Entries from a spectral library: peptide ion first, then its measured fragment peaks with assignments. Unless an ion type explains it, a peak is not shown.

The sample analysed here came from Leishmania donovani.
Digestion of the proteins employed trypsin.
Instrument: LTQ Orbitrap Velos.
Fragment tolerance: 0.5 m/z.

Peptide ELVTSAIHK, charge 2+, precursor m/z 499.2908
(147.1,78) [y1]
(215.1,211) [a2]
(225.1,67) [b2-H2O]
(243.0,257) [b2]
(284.1,110) [y2]
(324.2,292) [b3-H2O]
(378.2,168) [y7 2+]
(397.2,129) [y3]
(425.2,333) [b4-H2O]
(443.2,44) [b4]
(468.3,221) [y4]
(512.2,37) [b5-H2O]
(555.4,569) [y5]
(638.3,116) [y6-H2O]
(656.3,999) [y6]
(755.4,318) [y7]
(833.4,102) [b8-H2O]
Conf.: very high, 99%